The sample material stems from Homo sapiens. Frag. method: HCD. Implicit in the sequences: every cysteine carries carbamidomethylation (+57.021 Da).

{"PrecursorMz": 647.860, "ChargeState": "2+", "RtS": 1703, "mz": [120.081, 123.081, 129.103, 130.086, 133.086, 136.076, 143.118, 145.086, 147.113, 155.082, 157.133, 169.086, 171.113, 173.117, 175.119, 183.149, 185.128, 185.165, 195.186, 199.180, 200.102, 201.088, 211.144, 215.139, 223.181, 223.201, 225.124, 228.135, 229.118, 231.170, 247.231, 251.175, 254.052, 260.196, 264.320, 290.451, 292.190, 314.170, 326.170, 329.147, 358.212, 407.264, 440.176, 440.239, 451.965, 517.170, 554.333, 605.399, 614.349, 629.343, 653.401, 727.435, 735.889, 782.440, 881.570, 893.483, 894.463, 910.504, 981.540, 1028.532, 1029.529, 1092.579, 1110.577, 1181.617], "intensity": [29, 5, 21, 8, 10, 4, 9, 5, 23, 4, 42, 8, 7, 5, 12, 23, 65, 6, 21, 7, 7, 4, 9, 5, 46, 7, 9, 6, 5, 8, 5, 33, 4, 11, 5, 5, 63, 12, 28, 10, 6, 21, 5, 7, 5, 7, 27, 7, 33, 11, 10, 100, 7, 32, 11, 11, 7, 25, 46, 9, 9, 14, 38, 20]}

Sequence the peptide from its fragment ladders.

For the precursor at m/z 647.860 in charge state 2+, the neutral mass is 1293.705 Da.

The y series goes from the C-terminus, and its starting value is water plus a proton (19.018):
y1 147.113: +128.095 = K
y2 260.196: +113.083 = L/I
y3 407.264: +147.068 = F
y4 554.333: +147.069 = F
y5 653.401: +99.068 = V
y6 782.440: +129.039 = E
y7 910.504: +128.064 = Q
y8 981.540: +71.036 = A
y9 1110.577: +129.037 = a gap consistent with E
y10 1181.617: +71.040 = A
From the end of the y ladder to the whole peptide (MH+): 113.10 = L/I

b series (read from the N-terminus; start 1.007, a proton):
b2 185.128: +184.121 = a gap (could be A + L/I, in either order)
b3 314.170: +129.042 = a gap consistent with E

Combined: LA<129.042>AQEVFFLK. These steps give only the mass of each gap. L is written for L/I.

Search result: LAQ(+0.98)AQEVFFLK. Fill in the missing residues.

Q(+0.98) accounts for the 129.042 gap (calc. 129.043).
Calculated mass 1293.697 Da; observed 1293.705 Da.

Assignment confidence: 0.99
Assigned peaks: Imm-F (120.081), y(1)-H2O (129.103), y(1)-NH3 (130.086), y(1) (147.113), a(2) (157.133), b(2) (185.128), internal AQ (200.102), internal AQ(+0.98) (201.088), internal EV (229.118), y(2) (260.196), b(3) (314.170), internal Q(+0.98)AQ (329.147), y(3) (407.264), y(4) (554.333), y(5) (653.401), y(6) (782.440), y(7)-NH3 (893.483), y(7) (910.504), y(8) (981.540), y(9)-H2O (1092.579), y(9) (1110.577), y(10) (1181.617)